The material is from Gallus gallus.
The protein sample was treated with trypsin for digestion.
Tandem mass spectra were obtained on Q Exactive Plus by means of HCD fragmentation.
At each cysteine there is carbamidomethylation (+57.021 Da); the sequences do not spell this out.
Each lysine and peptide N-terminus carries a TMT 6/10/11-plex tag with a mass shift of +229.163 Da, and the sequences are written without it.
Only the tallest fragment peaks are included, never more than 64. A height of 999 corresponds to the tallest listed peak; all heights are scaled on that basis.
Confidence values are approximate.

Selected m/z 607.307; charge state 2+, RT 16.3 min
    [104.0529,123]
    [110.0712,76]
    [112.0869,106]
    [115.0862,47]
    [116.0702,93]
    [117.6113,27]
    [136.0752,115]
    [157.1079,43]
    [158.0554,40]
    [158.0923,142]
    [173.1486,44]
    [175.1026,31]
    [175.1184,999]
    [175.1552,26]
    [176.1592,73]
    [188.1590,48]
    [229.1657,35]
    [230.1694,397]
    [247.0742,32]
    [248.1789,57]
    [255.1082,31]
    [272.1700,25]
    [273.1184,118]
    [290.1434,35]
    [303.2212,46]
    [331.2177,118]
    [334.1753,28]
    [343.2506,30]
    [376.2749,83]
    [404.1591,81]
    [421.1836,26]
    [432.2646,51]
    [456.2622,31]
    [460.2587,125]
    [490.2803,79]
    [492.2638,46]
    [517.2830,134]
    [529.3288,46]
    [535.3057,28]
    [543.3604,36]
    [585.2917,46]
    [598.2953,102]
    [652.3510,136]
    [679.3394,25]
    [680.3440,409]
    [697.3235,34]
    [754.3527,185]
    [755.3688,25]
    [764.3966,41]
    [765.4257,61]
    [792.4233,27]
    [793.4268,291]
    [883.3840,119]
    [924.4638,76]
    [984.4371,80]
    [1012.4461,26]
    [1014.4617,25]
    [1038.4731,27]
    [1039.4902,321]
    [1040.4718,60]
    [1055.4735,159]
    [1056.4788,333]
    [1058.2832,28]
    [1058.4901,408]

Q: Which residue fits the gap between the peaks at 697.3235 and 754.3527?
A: With a residue mass of 57.0215, glycine (G) matches the gap of 57.0292.

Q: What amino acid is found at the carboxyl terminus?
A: It is arginine (R).

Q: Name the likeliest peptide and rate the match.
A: TEGYLMDR
Certainty: 99%
Also possible: none close

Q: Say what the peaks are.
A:
- y(1), 175.1184
- y(2), 290.1434
- y(3), 421.1836
- y(5), 697.3235
- y(6), 754.3527
- y(7), 883.3840
- b(1), 331.2177
- b(2), 460.2587
- b(3), 517.2830
- b(4), 680.3440
- b(5), 793.4268
- b(6), 924.4638
- b(7), 1039.4902
- y(1)-H2O, 157.1079
- y(1)-NH3, 158.0923
- y(2)-NH3, 273.1184
- y(3)-NH3, 404.1591
- a(1), 303.2212
- a(2), 432.2646
- a(4), 652.3510
- precursor-H2O++, 598.2953
- internal-MD, 247.0742
- internal-GYL, 334.1753
- imm. M, 104.0529
- imm. R-NH3, 112.0869
- imm. Y, 136.0752
- whole tag, 230.1694